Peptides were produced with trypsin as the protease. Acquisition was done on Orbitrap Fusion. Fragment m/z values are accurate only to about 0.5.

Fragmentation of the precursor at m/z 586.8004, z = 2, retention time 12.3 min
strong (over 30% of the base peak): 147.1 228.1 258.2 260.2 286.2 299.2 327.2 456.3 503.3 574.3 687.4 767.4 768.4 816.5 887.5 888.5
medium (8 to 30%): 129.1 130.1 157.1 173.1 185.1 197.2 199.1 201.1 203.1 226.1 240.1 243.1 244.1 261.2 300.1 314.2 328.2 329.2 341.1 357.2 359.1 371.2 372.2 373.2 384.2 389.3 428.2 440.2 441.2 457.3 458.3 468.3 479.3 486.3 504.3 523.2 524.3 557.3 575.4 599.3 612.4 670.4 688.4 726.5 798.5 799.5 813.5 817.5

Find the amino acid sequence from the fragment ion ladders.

With a charge of 2+, the precursor at m/z 586.8004 amounts to 1171.586 Da as a neutral molecule.

y ladder as read from the C-terminus, with water plus a proton (19.018) as the base:
y1 147.1: +128.1 = K/Q
y2 261.2: +114.1 = N
y3 389.3: +128.1 = K/Q
y4 503.3: +114.0 = N
y5 574.3: +71.0 = A
y6 687.4: +113.1 = L/I
y7 816.5: +129.1 = E
y8 887.5: +71.0 = A
From the end of the y ladder to the whole peptide (MH+): 285.1 = a gap, perhaps E + R, or V + W

The b series is read from the N-terminus and starts from a proton (1.007):
b2 173.1: +172.1 = a gap, perhaps A + T, or D + G
b3 286.2: +113.1 = L/I
b4 357.2: +71.0 = A
b5 486.3: +129.1 = E
b6 599.3: +113.0 = L/I
b7 670.4: +71.1 = A

Sequence with mass gaps: (172.1 Da)LAELAN(K/Q)N(K/Q). I and L are not distinguished.

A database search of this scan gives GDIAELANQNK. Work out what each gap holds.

172.1: GD, 172.048 by calculation
Peptide mass: 1171.583 Da (calculated).

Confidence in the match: 0.99
Fragment matches: 147.1 (y1), 261.2 (y2), 389.3 (y3), 503.3 (y4), 574.3 (y5), 687.4 (y6), 816.5 (y7), 887.5 (y8), 173.1 (b2), 286.2 (b3), 357.2 (b4), 486.3 (b5), 599.3 (b6), 670.4 (b7), 371.2 (y3-H2O), 372.2 (y3-NH3), 557.3 (y5-NH3), 798.5 (y7-H2O), 799.5 (y7-NH3), 468.3 (b5-H2O), 767.4 (b8-NH3), 258.2 (a3), 504.3 (y4 iso1), 575.4 (y5 iso1), 688.4 (y6 iso1), 768.4 (b8-NH3 iso1), 817.5 (y7 iso1), 888.5 (y8 iso1)